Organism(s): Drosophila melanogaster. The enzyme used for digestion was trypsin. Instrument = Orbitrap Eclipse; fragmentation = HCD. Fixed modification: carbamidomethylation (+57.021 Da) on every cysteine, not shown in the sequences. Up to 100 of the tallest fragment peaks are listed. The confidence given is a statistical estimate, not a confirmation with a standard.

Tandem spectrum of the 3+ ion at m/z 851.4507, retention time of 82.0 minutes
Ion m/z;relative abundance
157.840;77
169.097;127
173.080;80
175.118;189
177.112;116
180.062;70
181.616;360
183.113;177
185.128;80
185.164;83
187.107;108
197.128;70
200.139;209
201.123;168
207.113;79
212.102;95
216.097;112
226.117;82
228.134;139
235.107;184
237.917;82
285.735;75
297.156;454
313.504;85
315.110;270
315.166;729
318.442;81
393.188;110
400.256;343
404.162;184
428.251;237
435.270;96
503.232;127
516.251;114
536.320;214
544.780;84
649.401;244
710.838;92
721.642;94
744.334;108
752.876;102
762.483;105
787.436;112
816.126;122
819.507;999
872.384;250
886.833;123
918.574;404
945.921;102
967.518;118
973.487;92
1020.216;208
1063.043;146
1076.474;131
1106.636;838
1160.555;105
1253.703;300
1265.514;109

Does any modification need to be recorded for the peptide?
Yes, as follows: oxidation on M8.

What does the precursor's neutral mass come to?
That works out to 2551.330 Da: (m/z − 1.00728) × 3.

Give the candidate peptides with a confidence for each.
VTNIPATM[Oxidation]VNNQFGMVGLLTFIR
Reliability: 0.99

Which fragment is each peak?
int(PA) 169.097
y1 175.118
b2-H2O 183.113
int(NI-CO) 200.139
b2 201.123
int(TN) 216.097
int(NI) 228.134
b3-H2O 297.156
b3 315.166
a4 400.256
b4 428.251
y3 435.270
int(PATM[Oxidation]V) 516.251
y4 536.320
y5 649.401
y6 762.483
y7 819.507
y8 918.574
y19²⁺ 1063.043
y10 1106.636
y11 1253.703

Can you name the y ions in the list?
y1, y3, y4, y5, y6, y7, y8, y10, y11 and y19.

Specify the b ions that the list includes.
b2, b3 and b4.

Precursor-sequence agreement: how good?
The theoretical m/z is 851.4503, which gives an error of +0.5 ppm.